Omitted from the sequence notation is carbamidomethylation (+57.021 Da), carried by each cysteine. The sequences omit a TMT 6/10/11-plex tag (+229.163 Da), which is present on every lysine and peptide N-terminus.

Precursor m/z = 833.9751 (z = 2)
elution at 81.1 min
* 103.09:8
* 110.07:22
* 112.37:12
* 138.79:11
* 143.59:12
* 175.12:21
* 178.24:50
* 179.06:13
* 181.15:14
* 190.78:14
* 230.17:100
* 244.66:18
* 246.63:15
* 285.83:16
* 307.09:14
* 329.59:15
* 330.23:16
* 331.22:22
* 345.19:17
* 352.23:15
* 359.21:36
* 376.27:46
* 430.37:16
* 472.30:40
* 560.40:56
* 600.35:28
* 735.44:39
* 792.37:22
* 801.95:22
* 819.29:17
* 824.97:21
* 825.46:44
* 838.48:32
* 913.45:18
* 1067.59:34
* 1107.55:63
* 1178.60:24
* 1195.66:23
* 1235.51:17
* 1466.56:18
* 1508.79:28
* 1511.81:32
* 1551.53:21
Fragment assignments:
ion	m/z
y1 +K	376.27
y3 +AL	560.40
y5 +YD	838.48
y7 +TQ	1067.59
y8 +Q	1195.66
b1 +E	359.21
b2 +L	472.30
b3 +Q	600.35
b7	1107.55
b8 +A	1178.60
a1	331.22
p-H2O^2	824.97
p-NH3^2	825.46
whole tag	230.17
Best candidate: ELQTQYDALK (near certain)
Calculated mass: 1665.9343 Da; Protein's organism: Felis catus; Neutral mass: 1665.936 Da; Order not fixed by the main ion series: T4-Q5, Y6-D7

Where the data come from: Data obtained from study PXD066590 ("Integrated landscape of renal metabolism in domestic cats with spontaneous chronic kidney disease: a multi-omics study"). Source species: Felis catus. Experimental condition: material: kidney cortex. Proteins were subjected to digestion with trypsin. Recorded on Orbitrap Fusion Lumos.